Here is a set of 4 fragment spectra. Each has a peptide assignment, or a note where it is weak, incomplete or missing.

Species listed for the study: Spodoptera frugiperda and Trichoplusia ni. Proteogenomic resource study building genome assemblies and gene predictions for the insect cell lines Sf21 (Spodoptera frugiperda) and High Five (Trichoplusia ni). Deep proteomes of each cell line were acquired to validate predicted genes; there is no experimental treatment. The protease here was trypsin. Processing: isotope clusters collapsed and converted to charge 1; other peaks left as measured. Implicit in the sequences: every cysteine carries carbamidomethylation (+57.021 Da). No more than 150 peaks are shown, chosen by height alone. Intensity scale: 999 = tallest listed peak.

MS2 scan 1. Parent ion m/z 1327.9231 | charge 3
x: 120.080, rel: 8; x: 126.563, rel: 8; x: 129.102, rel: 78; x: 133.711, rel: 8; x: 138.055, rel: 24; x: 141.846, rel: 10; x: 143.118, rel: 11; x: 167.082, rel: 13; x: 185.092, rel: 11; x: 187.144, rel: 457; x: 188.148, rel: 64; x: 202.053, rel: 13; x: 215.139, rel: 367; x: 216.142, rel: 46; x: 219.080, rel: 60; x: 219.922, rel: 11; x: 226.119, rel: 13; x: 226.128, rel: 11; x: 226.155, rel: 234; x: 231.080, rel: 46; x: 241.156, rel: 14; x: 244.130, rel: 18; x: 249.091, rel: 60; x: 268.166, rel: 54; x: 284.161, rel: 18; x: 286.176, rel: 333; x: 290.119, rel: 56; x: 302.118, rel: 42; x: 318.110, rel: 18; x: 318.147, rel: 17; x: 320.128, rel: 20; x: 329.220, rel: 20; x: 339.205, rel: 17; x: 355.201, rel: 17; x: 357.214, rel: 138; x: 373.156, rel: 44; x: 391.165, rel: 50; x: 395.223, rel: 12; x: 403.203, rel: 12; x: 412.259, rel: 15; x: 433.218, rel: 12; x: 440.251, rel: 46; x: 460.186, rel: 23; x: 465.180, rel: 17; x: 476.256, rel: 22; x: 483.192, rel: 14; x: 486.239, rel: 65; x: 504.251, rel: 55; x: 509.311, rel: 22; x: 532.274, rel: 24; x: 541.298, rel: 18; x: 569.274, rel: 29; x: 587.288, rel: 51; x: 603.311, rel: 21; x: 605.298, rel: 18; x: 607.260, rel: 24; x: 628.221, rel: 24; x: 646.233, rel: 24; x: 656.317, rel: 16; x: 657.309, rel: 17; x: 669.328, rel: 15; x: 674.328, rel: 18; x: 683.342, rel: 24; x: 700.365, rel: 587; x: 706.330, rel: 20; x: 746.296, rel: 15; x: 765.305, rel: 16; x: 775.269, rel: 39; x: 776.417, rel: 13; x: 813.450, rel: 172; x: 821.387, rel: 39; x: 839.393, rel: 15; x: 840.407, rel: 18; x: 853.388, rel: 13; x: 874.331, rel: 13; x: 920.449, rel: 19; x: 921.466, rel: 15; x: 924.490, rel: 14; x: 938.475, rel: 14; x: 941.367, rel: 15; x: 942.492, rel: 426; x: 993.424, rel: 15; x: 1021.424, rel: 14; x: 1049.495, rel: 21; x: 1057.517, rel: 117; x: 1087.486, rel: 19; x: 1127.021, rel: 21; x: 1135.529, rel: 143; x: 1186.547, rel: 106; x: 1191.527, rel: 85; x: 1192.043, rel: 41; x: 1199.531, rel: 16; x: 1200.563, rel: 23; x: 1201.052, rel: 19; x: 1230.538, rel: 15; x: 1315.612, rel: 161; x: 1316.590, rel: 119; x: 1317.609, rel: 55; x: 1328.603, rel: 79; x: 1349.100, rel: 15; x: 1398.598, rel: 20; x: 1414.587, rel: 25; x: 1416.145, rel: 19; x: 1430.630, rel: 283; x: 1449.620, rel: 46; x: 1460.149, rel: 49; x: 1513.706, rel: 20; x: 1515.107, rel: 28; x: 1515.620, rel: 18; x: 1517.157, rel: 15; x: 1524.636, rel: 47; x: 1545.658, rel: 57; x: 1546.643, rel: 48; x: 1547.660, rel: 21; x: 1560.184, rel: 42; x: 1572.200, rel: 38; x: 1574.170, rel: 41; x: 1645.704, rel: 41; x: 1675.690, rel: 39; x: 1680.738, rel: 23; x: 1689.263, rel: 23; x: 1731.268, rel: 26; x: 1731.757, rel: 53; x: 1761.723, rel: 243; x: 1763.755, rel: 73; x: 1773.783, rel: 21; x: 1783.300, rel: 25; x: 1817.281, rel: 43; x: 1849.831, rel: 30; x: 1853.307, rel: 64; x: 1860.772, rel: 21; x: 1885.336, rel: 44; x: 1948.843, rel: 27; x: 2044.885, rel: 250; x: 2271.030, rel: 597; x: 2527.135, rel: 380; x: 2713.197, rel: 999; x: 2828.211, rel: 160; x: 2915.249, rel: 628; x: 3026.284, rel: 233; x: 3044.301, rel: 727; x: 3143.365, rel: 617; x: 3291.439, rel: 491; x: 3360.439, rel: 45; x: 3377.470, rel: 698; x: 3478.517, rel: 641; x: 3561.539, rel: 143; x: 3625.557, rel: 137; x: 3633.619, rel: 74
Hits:
#1 TLAAM[+15.9949]TSFVESDGEGAEPKPSVSEDDEEDELPARDEL, secure
Cleavages seen: 24 of 36
From protein: Protein disulfide-isomerase (LOC113501048, A0A7E5WAY7)
Protein positions: 458-494
Protein's organism: Trichoplusia ni
Order not fixed by the main ion series: T1-L2, S7-F8, G13-E14, G15-E17, P18-K19, P20-V22, S23-E24, R34-L37
Peaks accounted for: 120.080 -> immonium F, 167.082 -> internal PS-H2O, 185.092 -> internal PS, 187.144 -> a2, 188.148 -> a2 M+1, 215.139 -> b2, 216.142 -> b2 M+1, 219.080 -> internal AM[+15.9949], 226.155 -> internal PK, 231.080 -> internal M[+15.9949]T-H2O, 249.091 -> internal M[+15.9949]T, 268.166 -> b3-H2O, 284.161 -> internal PSV, 286.176 -> b3, 290.119 -> internal AAM[+15.9949], 302.118 -> internal AM[+15.9949]T-H2O, 320.128 -> internal AM[+15.9949]T, 329.220 -> a4, 339.205 -> b4-H2O, 355.201 -> internal EPK, 357.214 -> b4, 391.165 -> internal AAM[+15.9949]T, 403.203 -> internal LAAM[+15.9949], 412.259 -> internal KPSV, 440.251 -> b5-CH4SO, 476.256 -> a5, 483.192 -> internal M[+15.9949]TSF, 486.239 -> b5-H2O, 504.251 -> b5, 509.311 -> internal PKPSV, 532.274 -> y4, 541.298 -> b6-CH4SO, 587.288 -> b6-H2O, 603.311 -> y5, 605.298 -> b6, 683.342 -> y6-NH3, 700.365 -> y6, 813.450 -> y7, 821.387 -> b8-H2O, 839.393 -> b8, 920.449 -> b9-H2O, 938.475 -> b9, 942.492 -> y8, 1049.495 -> b10-H2O, 1057.517 -> y9, 1135.529 -> y20 2+, 1191.527 -> y21-NH3 2+, 1315.612 -> y11, 1398.598 -> b27 2+, 1430.630 -> y12, 1449.620 -> y27-NH3 2+, 1545.658 -> y13, 1572.200 -> y29 2+, 1680.738 -> y31-NH3 2+, 1761.723 -> y15, 2044.885 -> y18, 2527.135 -> y23, 2713.197 -> y25, 2828.211 -> y26, 2915.249 -> y27, 3026.284 -> y28-H2O, 3044.301 -> y28, 3143.365 -> y29, 3360.439 -> y31-NH3, 3377.470 -> y31, 3478.517 -> y32, 3561.539 -> y33-CH4SO, 3625.557 -> y33

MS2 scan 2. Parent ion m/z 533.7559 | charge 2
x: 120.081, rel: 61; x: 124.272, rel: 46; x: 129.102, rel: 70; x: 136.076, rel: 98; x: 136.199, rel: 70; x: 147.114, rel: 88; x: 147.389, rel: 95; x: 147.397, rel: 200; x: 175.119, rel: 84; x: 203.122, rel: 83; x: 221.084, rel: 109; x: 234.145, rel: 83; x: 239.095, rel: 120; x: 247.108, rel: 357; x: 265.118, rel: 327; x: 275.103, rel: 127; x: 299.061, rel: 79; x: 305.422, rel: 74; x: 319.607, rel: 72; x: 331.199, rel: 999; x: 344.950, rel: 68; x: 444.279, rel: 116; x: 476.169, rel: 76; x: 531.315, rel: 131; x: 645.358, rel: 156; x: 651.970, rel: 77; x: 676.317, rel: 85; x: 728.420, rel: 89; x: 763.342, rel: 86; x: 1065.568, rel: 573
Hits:
#1 EYENSLPSK, secure
Cleavages seen: 6 of 8
From protein: ADP-ribosyl cyclase/cyclic ADP-ribose hydrolase (LOC113505767, A0A7E5WU66)
Protein positions: 1009-1017
Protein's organism: Trichoplusia ni
Order not fixed by the main ion series: E1-E3
Peaks accounted for: 129.102 -> y1-H2O, 136.076 -> immonium Y, 147.114 -> y1, 234.145 -> y2, 265.118 -> a2, 275.103 -> b2-H2O, 331.199 -> y3, 444.279 -> y4, 531.315 -> y5, 645.358 -> y6

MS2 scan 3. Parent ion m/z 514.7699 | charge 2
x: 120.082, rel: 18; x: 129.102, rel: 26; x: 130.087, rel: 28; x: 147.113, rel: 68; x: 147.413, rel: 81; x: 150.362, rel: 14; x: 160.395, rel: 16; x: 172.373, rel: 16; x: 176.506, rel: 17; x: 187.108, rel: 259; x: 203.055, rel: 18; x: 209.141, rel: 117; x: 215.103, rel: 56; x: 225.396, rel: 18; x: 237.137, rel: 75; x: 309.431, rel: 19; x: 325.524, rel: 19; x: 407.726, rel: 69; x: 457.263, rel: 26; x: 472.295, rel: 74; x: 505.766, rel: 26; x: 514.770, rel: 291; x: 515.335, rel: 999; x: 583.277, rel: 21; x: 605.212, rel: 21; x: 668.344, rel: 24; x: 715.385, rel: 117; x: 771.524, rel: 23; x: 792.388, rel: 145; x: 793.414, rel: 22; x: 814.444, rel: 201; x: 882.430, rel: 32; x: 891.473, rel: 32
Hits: none found

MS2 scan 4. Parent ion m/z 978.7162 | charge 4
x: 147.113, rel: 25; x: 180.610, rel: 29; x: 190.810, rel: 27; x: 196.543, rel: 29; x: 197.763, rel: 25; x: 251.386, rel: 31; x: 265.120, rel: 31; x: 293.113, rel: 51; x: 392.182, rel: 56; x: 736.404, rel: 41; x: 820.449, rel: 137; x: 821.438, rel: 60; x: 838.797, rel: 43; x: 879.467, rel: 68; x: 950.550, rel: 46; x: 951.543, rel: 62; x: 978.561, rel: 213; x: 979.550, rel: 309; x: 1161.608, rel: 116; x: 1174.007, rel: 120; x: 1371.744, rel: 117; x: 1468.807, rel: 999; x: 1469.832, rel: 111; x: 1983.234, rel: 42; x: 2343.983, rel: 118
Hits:
#1 EYVLLHENSKDDAQDDDNQDVPPLGANVTTTEQLK, uncertain
Peaks accounted for: 147.113 -> y1, 265.120 -> a2, 293.113 -> b2, 392.182 -> b3, 820.449 -> y7, 1161.608 -> y11, 1371.744 -> y13, 1468.807 -> y14